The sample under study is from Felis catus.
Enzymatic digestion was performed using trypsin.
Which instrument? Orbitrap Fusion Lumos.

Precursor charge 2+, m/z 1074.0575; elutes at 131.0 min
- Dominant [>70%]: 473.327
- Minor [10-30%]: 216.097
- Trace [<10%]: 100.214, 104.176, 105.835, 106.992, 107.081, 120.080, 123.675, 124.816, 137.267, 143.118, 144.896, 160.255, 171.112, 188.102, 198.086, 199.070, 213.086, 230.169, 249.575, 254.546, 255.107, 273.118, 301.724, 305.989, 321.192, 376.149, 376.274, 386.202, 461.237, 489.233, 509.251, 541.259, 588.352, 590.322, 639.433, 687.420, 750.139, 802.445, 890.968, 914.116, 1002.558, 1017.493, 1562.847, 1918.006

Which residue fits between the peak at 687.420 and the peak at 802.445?
The step is 115.025; aspartate (D) has residue mass 115.027 and matches it.

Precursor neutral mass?
2146.100 Da, calculated as (m/z − 1.00728) × 2.

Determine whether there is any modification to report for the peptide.
Yes, it bears a TMT 6/10/11-plex tag on K18.

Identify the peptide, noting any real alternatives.
NTGIEAPDYLATVDVDPK(tmt) (prob. 0.99)

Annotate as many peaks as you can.
143.118: internal GI-CO
171.112: internal GI
188.102: a2
198.086: b2-H2O
199.070: b2-NH3
213.086: internal PD
216.097: b2
230.169: intact tag
255.107: b3-H2O
273.118: b3
376.149: internal PDY
376.274: y1
386.202: b4
473.327: y2
489.233: internal PDYL
588.352: y3
687.420: y4
802.445: y5
1002.558: y7

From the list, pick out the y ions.
y1, y2, y3, y4, y5 and y7.